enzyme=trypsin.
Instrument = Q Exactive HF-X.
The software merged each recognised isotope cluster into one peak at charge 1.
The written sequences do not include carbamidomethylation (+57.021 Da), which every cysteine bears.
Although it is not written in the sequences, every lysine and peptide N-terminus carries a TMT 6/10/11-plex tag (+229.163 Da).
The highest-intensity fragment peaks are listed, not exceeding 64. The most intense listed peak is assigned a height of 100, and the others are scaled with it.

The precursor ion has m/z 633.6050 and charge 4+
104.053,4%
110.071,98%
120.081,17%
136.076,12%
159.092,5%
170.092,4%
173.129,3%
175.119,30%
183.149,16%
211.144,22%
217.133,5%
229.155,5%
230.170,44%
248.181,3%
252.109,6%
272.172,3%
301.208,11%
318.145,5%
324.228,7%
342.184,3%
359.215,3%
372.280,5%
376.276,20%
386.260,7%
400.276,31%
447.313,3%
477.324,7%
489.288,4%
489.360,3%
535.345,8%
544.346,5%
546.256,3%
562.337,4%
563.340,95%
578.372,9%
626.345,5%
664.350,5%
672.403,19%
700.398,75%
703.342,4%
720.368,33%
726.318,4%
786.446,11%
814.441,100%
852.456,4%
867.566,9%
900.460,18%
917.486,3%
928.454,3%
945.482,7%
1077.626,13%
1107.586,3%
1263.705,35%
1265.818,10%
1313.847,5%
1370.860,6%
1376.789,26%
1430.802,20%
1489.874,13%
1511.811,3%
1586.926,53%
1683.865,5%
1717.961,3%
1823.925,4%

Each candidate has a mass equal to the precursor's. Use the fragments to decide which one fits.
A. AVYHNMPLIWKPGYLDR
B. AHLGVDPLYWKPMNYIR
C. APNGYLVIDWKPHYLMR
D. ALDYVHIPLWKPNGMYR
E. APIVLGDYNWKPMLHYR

A - AVYHNMPLIWKPGYLDR. Matched fragment ions of the b and y series: 14 for A, 3 for B, 3 for C, 3 for D and 3 for E.

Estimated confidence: 0.99
Interpreted peaks: 104.053 [imm. M] | 110.071 [imm. H] | 136.076 [imm. Y] | 159.092 [imm. W] | 175.119 [y(1)] | 183.149 [int(PL-CO)] | 211.144 [int(PL)] | 230.170 [tag ion] | 252.109 [int(HN)] | 301.208 [b(1)] | 318.145 [int(PGY)] | 324.228 [int(PLI)] | 342.184 [int(MPL)] | 372.280 [a(2)] | 400.276 [b(2)] | 535.345 [a(3)] | 544.346 [int(WK)] | 546.256 [int(PGYLD)] | 563.340 [b(3)] | 626.345 [b(9)-NH3++] | 672.403 [a(4)] | 700.398 [b(4)] | 703.342 [y(6)-NH3] | 720.368 [y(6)] | 786.446 [a(5)] | 814.441 [b(5)] | 867.566 [int(PLIWK)] | 917.486 [a(6)] | 928.454 [b(6)-NH3] | 945.482 [b(6)] | 1077.626 [y(7)] | 1107.586 [y(16)-NH3++] | 1263.705 [y(8)] | 1376.789 [y(9)] | 1489.874 [y(10)] | 1586.926 [y(11)] | 1717.961 [y(12)]